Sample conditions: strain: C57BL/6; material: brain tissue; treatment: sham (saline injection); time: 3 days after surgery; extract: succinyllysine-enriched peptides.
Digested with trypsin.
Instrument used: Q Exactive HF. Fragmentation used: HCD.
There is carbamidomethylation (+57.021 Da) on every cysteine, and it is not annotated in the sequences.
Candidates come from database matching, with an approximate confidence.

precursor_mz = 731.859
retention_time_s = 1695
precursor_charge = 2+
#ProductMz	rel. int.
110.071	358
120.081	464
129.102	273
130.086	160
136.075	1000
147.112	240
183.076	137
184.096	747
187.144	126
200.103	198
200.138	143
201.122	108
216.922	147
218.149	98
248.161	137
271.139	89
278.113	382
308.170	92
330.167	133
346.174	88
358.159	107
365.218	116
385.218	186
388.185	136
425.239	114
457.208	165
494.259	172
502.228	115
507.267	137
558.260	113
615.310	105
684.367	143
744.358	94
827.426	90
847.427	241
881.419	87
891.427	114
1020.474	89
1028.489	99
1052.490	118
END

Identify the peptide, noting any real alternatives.
LTK[Succinyl]EFSVYM[Oxidation]TK - 0.99

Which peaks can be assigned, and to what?
120.081 → imm. F
129.102 → y1-18
130.086 → y1-17
136.075 → imm. Y
147.112 → y1
187.144 → a2
248.161 → y2
425.239 → b3-18
494.259 → y4-64
502.228 → y8-17^2
558.260 → y4
744.358 → y6
827.426 → y7-64
891.427 → y7
1020.474 → y8